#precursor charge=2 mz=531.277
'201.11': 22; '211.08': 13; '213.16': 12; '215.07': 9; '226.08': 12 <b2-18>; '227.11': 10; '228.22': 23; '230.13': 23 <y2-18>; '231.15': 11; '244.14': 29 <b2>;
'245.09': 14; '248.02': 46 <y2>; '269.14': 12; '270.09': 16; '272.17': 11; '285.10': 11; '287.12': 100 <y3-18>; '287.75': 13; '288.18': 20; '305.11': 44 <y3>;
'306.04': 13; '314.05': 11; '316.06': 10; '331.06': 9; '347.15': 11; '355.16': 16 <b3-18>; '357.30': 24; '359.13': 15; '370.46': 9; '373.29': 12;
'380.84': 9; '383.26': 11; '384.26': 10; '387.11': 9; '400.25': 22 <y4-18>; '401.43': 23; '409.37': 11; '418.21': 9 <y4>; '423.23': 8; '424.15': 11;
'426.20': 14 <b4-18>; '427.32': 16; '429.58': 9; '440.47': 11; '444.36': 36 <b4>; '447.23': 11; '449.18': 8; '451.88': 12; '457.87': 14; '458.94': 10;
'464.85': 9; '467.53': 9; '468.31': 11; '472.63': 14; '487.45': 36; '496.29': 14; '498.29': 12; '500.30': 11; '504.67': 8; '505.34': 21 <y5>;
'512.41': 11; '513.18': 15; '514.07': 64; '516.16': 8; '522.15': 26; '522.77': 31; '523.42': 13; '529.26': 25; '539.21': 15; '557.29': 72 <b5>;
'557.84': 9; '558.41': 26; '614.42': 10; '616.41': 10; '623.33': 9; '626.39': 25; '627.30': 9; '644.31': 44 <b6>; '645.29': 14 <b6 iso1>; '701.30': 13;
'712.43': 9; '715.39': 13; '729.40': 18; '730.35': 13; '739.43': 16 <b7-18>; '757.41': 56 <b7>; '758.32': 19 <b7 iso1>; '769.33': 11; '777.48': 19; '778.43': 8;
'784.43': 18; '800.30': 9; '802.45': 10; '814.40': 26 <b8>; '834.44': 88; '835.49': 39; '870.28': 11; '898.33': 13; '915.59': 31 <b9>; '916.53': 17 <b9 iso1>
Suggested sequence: KDEAISIGTQ [secure]
Mods: none; Calculated mass: 1060.5401 Da; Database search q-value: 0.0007; Stretches of unproven order: K1-D2, E3-A4

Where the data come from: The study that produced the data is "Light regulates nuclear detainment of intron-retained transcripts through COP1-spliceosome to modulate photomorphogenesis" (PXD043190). Biological source: Arabidopsis thaliana. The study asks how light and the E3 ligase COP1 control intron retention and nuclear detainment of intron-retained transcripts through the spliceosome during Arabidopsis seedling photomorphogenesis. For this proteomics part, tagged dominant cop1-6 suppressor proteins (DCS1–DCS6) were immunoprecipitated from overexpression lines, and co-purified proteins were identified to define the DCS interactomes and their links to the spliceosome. Experimental condition: genotype: DCS6 overexpression (YFP tag); treatment: immunoprecipitation bait DCS6 (YFP tag). The proteins underwent trypsin digestion. The instrument was Orbitrap Fusion, and the fragmentation method was HCD. The fragment scans are low resolution (about ±0.5 m/z).